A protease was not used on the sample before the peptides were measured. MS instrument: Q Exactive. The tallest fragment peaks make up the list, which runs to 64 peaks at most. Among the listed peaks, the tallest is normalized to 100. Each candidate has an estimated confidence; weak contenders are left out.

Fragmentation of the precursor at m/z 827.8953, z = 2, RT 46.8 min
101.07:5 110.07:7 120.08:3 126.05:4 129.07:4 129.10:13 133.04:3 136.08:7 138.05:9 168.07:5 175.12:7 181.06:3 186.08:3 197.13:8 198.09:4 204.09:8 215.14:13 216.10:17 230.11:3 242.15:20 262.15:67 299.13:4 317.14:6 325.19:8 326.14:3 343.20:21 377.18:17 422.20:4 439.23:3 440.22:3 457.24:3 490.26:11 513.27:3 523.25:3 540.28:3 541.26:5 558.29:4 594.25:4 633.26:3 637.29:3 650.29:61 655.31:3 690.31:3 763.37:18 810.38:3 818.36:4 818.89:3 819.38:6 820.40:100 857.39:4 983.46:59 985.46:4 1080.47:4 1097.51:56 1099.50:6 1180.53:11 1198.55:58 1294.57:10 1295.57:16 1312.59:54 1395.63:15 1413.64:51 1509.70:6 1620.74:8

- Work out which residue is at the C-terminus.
  R = arginine.

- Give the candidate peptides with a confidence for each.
  * GAITNTNYGIC(+57.02)LDSR (confidence 99%)

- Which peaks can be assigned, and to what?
  820.40 is y7, 262.15 is y2, 650.29 is y5, 983.46 is y8, 1198.55 is y10, 1097.51 is y9, 1312.59 is y11, 1413.64 is y12, 343.20 is b4, 242.15 is b3, 763.37 is y6, 216.10 is internal TN, 377.18 is y3, 1295.57 is y11-NH3, 1395.63 is y12-H2O, 215.14 is internal IT, 490.26 is y4, 1180.53 is y10-H2O, 1294.57 is y11-H2O, 197.13 is internal IT-H2O, 325.19 is b4-H2O, 136.08 is immonium Y, 175.12 is y1, 1509.70 is y13-NH3, 819.38 is precursor-NH3^2+, 317.14 is internal TNT, 541.26 is b6-NH3, 101.07 is a2, 129.07 is b2, 558.29 is b6, 1080.47 is y9-NH3, 198.09 is internal TN-H2O, 818.36 is b8-NH3, 299.13 is internal TNT-H2O, 655.31 is b7-NH3, 133.04 is immonium C(cam), 818.89 is precursor-H2O^2+, 439.23 is b5-H2O, 440.22 is b5-NH3, 633.26 is y5-NH3, 457.24 is b5, 540.28 is b6-H2O